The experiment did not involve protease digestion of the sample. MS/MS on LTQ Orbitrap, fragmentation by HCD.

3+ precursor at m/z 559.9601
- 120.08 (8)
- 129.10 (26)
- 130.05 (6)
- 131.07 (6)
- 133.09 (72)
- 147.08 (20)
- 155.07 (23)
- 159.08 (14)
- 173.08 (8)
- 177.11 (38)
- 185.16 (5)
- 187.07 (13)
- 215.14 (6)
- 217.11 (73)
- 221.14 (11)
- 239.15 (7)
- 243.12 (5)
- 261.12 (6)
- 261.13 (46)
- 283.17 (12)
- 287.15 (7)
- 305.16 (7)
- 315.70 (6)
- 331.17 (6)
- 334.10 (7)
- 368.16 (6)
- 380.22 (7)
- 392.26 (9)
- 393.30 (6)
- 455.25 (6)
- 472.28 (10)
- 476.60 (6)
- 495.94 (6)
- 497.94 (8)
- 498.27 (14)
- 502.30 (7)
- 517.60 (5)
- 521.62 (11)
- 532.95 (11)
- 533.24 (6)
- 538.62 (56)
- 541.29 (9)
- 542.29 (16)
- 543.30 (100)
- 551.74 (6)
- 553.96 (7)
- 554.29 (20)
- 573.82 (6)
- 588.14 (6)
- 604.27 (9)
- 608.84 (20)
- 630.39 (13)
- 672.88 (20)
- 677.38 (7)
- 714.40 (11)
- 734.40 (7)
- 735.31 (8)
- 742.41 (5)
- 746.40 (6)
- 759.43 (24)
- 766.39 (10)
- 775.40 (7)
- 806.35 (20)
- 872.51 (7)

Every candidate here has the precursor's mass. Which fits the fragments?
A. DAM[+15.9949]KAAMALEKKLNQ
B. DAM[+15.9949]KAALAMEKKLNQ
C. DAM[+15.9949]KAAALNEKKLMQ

A (DAM[+15.9949]KAAMALEKKLNQ).

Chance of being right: 99%
Annotation:
y1-NH3+: 130.05
y1+: 147.08
a2+: 159.08
b2+: 187.07
y2+: 261.12
y5++: 315.70
b3+: 334.10
b7++: 368.16
y6++: 380.22
y8++: 472.28
y13+++: 497.94
y4+: 502.30
y14+++: 521.62
b5+: 533.24
precursor-CH4SO+++: 538.62
precursor-H2O+++: 553.96
precursor-NH3+++: 554.29
b6+: 604.27
y11++: 608.84
y5+: 630.39
y12++: 672.88
y13-CH4SO++: 714.40
b7+: 735.31
y6-NH3+: 742.41
y13++: 746.40
y6+: 759.43
b14++: 766.39
b8+: 806.35
y7+: 872.51